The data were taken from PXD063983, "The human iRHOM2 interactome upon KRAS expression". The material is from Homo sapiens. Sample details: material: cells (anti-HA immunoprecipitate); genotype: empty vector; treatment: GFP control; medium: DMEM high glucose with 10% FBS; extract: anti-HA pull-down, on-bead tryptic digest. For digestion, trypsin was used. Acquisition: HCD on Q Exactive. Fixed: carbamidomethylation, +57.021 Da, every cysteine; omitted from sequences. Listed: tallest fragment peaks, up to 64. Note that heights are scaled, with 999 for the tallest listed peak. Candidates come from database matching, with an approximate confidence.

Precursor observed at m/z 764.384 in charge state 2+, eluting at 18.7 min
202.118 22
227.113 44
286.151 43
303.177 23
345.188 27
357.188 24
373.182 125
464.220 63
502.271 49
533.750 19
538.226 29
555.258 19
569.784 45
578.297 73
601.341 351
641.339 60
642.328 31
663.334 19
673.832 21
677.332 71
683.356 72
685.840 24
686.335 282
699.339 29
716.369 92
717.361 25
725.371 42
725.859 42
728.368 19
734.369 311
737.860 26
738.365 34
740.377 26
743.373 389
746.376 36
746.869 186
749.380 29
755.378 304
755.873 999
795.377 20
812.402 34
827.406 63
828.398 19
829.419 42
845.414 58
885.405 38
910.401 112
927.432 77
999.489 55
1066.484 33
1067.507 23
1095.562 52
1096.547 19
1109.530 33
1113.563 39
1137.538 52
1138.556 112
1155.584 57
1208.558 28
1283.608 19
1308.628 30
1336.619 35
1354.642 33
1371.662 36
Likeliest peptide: (ac)-SSRPGREDVGAAGAR (99%)
Mods: acetylation on the N-terminus
Explained intensity: 59%
Bond coverage: 7 of 14
Precursor neutral mass: 1526.753 Da
Fragment ions: {"y(3)-NH3": 286.151, "y(3)": 303.177, "a(3)": 345.188, "y(4)-NH3": 357.188, "b(3)": 373.182, "b(8)++": 464.220, "y(6)": 502.271, "b(10)-NH3++": 533.750, "y(12)-NH3++": 569.784, "y(12)++": 578.297, "y(7)": 601.341, "b(14)++": 677.332, "b(6)": 683.356, "y(8)-NH3": 699.339, "y(8)": 716.369, "p-H2O++": 755.378, "p-NH3++": 755.873, "b(7)-NH3": 795.377, "b(7)": 812.402, "y(9)-H2O": 827.406, "y(9)-NH3": 828.398, "y(9)": 845.414, "b(8)-NH3": 910.401, "b(8)": 927.432, "b(10)-NH3": 1066.484, "b(11)-NH3": 1137.538, "y(12)-NH3": 1138.556, "y(12)": 1155.584, "b(12)-NH3": 1208.558, "b(14)-NH3": 1336.619}